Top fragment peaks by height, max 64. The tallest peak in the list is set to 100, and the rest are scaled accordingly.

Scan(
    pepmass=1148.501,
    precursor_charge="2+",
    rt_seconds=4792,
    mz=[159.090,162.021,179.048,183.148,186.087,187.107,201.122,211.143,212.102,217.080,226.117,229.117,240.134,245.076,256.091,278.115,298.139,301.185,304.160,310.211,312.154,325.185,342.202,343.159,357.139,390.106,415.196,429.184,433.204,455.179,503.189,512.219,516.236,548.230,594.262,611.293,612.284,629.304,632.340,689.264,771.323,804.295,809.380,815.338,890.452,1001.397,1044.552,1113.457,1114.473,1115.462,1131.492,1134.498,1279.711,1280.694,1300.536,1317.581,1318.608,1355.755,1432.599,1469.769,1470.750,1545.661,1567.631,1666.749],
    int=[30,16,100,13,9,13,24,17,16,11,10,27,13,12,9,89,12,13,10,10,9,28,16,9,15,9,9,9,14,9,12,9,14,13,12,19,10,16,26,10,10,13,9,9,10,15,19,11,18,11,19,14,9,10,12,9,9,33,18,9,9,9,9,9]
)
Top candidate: GQWGTVC(cam)DNLWDLTDASVVC(cam)
Certainty: 90%
PTMs: carbamidomethylation on C7 and carbamidomethylation on C20
Elemental formula: C98H146N26O34S2
Matched intensity: 51%
Protein: Galectin-3-binding protein (LGALS3BP, Q08380)
Protein's organism: Homo sapiens
Residues the ladder does not order: G1-Q2, W3-G4, T5-V6, C7-L10, T14-V18
Ions assigned:
imm(W): 159.090
y1: 179.048
b2: 186.087
int(SV): 187.107
int(TV): 201.122
int(TD): 217.080
int(DL): 229.117
y2: 278.115
int(DNL): 343.159
int(C(cam)DN): 390.106
int(LWD): 415.196
b4: 429.184
int(C(cam)DNL): 503.189
b5-H2O: 512.219
b6-H2O: 611.293
b6-NH3: 612.284
b6: 629.304
b7-H2O: 771.323
b9-NH3: 1001.397
b10-H2O: 1113.457
b10-NH3: 1114.473
b10: 1131.492
b11-NH3: 1300.536
b11: 1317.581
b12: 1432.599
b13: 1545.661

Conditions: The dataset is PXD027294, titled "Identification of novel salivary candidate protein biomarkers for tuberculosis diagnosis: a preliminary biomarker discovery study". Sample source (organism): Homo sapiens. Sample details: material: saliva. Proteolysis was carried out with trypsin. Instrument: Q Exactive; fragmentation: HCD.